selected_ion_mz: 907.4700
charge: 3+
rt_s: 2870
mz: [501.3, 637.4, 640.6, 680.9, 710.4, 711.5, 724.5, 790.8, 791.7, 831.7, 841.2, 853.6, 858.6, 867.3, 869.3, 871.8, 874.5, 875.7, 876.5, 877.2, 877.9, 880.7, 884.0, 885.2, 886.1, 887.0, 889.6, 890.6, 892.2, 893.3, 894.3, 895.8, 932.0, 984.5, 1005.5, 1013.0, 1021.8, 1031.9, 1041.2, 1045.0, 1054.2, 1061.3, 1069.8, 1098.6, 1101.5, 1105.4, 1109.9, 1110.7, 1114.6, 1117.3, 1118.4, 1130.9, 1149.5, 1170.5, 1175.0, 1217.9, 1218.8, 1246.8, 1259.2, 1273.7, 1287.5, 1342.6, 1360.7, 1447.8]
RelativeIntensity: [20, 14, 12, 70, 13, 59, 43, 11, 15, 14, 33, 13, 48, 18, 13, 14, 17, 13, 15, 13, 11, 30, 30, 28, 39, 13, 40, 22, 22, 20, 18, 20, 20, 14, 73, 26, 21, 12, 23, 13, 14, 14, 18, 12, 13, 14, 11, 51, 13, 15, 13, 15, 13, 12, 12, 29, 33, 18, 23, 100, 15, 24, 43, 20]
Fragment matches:
501.3	y5
711.5	y7
858.6	y8
1149.5	y10
1447.8	y13
724.5	y13^2
874.5	y16^2
984.5	y18^2
1013.0	y19^2
1069.8	y20^2
1273.7	b12
637.4	b12^2
932.0	b17^2
1005.5	b18^2
1054.2	b19^2
1110.7	b20^2
1259.2	b23^2
680.9	y12^2 or b13^2
1360.7	y12 or b13
Rank 1: LE(cam)GLLLGYGSNVSPNQYFPLPAEGK
Est. probability: 25%
Also possible: (cam)-LEGLLLGYGSNVSPNQYFPLPAEGK (prob. 15%)
Measured neutral mass: 2719.388 Da

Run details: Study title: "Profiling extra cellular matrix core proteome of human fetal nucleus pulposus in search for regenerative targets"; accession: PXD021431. Material from Homo sapiens was analysed. Sample details: material: nucleus pulposus tissue; extract: total protein (RIPA and 2% SDS), SDS-PAGE pre-fractionated. Proteolysis was carried out with trypsin. For these measurements the instrument was LTQ Orbitrap Velos and fragmentation was done by CID. The fragment scans are low resolution (about ±0.5 m/z).